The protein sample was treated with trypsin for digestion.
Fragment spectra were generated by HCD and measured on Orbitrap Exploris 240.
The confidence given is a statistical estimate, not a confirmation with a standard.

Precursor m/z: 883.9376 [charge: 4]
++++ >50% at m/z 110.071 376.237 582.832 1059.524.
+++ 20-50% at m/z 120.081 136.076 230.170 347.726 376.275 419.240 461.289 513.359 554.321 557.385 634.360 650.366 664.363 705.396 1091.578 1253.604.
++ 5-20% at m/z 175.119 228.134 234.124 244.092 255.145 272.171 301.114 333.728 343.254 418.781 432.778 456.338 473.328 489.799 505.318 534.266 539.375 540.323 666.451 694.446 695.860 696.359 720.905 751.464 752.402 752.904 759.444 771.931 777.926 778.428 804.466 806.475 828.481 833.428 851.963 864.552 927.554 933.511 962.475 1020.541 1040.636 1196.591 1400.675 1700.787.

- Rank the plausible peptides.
  (+229.16)-LITHGLGGEGYLNFMGNEFGHPEWLDFPR
Conf.: 99%

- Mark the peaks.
  110.071 Imm-H | 120.081 Imm-F | 136.076 Imm-Y | 175.119 y1 | 228.134 internal-LN | 230.170 cleaved tag | 244.092 internal-NE | 255.145 y2-NH3 | 272.171 y2 | 301.114 internal-GNE | 343.254 b1 | 347.726 b4++ | 376.237 b5++ | 419.240 y3 | 432.778 b6++ | 456.338 b2 | 461.289 b7++ | 489.799 b8++ | 534.266 y4 | 539.375 b3-H2O | 554.321 b9++ | 557.385 b3 | 582.832 b10++ | 664.363 b11++ | 666.451 a4 | 694.446 b4 | 720.905 b12++ | 751.464 b5 | 777.926 b13++ | 778.428 b13++ 13C | 833.428 y6 | 864.552 b6 | 962.475 y7 | 1059.524 y8 | 1196.591 y9 | 1253.604 y10 | 1400.675 y11 | 1700.787 y14

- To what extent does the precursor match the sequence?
  By calculation the m/z is 883.9382, which means an error of -0.7 ppm.

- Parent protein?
  1,4-alpha-glucan-branching enzyme (Gbe1, Q9D6Y9), residues 525 to 553; number of other genes with the same peptide: 1.

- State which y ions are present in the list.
  y1, y2, y3, y4, y6, y7, y8, y9, y10, y11 and y14.